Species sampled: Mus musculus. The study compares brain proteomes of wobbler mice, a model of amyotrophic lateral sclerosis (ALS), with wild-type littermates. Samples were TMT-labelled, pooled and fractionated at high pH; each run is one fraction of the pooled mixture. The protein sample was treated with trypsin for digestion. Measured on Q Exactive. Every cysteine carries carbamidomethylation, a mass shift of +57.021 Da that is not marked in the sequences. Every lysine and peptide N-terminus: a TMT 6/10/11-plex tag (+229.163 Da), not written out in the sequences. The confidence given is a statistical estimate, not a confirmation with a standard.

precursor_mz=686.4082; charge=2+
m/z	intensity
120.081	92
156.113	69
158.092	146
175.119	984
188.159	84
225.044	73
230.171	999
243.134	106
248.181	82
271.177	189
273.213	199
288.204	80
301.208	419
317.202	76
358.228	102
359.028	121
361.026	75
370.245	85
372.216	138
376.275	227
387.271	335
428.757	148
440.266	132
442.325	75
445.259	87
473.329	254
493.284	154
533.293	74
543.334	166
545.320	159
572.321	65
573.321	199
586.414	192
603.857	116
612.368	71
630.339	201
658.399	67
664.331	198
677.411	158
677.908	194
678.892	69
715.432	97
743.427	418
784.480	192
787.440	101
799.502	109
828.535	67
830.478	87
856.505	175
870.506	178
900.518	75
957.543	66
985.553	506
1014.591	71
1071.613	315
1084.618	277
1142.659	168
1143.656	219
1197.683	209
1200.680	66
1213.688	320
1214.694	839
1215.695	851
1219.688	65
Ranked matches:
1. AGSQGLLEVLR [99%]
Error: -4.8 ppm | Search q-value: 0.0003 | From protein: Zinc transporter ZIP12 (Slc39a12, Q5FWH7) | Residues: 37-47 | Organism: Mus musculus | Order taken from the database: none
Ion assignments:
| m/z | ion |
|---|---|
| 158.092 | y1-NH3 |
| 175.119 | y1 |
| 230.171 | tag ion |
| 243.134 | int(LE) |
| 271.177 | y2-NH3 |
| 273.213 | a1 |
| 288.204 | y2 |
| 301.208 | b1 |
| 358.228 | b2 |
| 370.245 | y3-NH3 |
| 387.271 | y3 |
| 445.259 | b3 |
| 545.320 | a4 |
| 573.321 | b4 |
| 612.368 | y5-NH3 |
| 630.339 | b5 |
| 677.411 | precursor-H2O(2+) |
| 677.908 | precursor-NH3(2+) |
| 715.432 | a6 |
| 743.427 | b6 |
| 799.502 | y7 |
| 856.505 | b7 |
| 985.553 | b8 |
| 1014.591 | y9 |
| 1071.613 | y10 |
| 1084.618 | b9 |